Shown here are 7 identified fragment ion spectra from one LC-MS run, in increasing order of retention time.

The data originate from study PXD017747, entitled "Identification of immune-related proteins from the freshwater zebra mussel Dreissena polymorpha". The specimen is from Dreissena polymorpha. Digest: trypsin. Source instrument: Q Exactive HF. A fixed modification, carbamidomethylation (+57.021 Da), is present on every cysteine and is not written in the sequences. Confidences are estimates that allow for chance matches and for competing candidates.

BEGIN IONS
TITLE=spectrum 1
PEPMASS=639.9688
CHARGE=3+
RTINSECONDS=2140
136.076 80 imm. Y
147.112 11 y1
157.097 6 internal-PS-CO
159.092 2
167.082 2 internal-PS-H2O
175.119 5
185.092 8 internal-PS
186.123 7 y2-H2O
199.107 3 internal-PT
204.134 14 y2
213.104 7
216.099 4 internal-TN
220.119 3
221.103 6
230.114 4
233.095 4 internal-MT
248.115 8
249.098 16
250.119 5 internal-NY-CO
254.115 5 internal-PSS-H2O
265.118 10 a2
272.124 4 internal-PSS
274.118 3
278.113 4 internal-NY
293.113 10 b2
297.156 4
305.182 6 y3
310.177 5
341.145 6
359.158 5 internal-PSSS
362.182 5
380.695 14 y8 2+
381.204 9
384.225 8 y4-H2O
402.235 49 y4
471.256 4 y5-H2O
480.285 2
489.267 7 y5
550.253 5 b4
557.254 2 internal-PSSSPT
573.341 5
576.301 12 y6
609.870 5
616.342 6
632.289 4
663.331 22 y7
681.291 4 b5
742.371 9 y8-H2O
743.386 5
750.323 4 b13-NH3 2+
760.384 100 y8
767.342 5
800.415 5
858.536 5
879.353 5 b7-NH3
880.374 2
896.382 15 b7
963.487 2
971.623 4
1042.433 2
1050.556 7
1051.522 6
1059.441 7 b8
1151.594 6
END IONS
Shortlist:
1. YEKEMTNYVPSSSPTGK | 99%

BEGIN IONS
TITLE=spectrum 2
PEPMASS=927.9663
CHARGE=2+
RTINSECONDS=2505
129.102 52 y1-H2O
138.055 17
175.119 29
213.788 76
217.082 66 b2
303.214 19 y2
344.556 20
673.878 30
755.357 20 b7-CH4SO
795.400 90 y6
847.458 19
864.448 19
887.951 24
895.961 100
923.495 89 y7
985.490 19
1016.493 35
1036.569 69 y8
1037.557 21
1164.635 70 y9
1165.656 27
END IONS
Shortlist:
1. SEIDM(ox)VQIKSEFERK | 90%

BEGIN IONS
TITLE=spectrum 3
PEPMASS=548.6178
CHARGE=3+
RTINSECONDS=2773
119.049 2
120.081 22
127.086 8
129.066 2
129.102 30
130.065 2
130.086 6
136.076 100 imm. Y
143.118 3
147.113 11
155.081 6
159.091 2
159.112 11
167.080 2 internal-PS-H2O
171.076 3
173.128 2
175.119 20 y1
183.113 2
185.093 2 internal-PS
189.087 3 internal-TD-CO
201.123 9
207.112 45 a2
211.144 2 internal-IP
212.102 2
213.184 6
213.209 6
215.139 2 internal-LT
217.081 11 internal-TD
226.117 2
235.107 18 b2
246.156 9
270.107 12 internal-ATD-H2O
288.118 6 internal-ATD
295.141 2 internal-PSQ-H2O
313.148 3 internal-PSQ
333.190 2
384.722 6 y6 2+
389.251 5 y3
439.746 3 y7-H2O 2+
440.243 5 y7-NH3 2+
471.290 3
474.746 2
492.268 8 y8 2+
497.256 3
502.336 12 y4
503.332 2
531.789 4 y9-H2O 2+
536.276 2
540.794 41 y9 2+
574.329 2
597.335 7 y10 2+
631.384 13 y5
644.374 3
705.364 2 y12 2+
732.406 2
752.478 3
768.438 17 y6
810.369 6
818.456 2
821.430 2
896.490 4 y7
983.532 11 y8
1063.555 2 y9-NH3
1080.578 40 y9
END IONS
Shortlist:
1. YATDIPSQHELTIR | 99%

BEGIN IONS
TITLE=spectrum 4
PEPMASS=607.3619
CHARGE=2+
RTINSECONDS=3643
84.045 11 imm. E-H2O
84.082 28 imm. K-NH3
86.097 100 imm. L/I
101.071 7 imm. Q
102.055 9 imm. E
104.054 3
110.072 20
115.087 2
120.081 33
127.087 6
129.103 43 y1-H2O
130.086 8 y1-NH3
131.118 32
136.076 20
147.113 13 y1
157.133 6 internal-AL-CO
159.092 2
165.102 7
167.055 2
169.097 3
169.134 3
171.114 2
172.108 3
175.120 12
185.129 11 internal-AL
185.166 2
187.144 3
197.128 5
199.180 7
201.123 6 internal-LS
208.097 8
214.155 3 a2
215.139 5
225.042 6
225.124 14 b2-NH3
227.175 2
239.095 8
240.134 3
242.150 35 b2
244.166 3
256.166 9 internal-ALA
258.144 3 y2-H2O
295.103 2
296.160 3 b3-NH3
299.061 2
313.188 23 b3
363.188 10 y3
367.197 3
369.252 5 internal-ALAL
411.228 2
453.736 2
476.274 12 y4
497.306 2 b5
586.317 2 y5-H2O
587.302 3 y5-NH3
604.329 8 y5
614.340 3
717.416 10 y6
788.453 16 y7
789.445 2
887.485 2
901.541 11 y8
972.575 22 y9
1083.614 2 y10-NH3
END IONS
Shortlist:
1. LQALALQLSEK | 99%

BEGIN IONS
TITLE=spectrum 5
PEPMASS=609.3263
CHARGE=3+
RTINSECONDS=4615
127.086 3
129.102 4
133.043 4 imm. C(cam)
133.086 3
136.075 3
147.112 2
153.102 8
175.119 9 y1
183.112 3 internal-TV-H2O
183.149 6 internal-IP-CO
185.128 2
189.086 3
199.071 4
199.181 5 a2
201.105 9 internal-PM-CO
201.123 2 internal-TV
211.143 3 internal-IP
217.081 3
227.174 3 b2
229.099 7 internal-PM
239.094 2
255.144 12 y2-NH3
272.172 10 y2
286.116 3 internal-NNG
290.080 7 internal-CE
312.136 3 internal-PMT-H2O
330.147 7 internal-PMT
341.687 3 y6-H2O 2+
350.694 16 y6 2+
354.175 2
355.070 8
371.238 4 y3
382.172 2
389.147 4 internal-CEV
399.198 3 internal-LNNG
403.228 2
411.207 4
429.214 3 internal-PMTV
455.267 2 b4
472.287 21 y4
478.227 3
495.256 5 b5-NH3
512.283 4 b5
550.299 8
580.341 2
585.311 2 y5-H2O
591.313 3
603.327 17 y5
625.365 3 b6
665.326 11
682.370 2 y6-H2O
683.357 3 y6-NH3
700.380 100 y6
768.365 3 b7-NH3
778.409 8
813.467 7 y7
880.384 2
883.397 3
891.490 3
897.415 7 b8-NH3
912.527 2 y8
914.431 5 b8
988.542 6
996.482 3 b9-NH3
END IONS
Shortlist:
1. LLNNGLCEVIPMTVPR | 99%

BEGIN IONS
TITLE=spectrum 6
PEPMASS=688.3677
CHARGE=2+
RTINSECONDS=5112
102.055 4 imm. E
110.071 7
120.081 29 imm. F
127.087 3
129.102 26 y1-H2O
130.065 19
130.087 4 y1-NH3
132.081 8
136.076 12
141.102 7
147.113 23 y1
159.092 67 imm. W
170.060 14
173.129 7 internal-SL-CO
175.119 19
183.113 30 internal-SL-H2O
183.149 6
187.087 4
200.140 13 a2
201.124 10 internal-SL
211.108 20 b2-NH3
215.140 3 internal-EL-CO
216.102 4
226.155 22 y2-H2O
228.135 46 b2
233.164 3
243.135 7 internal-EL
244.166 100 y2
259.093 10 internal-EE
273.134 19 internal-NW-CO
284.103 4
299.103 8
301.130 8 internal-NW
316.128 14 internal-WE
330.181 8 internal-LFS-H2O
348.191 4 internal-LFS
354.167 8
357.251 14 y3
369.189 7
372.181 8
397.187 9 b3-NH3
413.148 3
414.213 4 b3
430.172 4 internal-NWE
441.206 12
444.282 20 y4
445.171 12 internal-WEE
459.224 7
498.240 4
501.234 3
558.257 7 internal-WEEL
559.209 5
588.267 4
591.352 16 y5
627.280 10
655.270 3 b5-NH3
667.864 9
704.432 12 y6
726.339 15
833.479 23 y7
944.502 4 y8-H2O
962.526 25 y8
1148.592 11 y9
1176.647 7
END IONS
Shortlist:
1. INWEELFSLPK | 99%

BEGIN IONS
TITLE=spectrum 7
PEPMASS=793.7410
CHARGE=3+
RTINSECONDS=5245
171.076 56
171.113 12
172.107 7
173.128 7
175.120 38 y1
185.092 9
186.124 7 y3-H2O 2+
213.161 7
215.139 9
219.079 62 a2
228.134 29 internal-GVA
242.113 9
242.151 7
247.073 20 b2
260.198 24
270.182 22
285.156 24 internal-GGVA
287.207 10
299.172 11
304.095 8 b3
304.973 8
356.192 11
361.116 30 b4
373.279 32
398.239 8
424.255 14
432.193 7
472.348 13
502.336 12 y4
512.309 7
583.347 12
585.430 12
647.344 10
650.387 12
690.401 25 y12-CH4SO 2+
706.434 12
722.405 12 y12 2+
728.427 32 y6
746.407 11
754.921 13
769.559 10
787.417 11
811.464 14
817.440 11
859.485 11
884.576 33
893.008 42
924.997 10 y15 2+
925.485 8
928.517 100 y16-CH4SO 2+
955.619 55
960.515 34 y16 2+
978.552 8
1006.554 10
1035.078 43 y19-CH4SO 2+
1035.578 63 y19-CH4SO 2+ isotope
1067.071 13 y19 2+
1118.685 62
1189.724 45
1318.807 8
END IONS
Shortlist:
1. DMGGVAYLEGLM(ox)RELPELLTR | 90%
Further peaks fit a co-eluting peptide: LGVQAYADALLVIIK/2 at m/z 793.98, with b2 171.113, y2 260.198, b3 270.182, y3 373.279, b4 398.239, y4 472.348, y5 585.430, y8 884.576, y9 955.619, y10 1118.685, y11 1189.724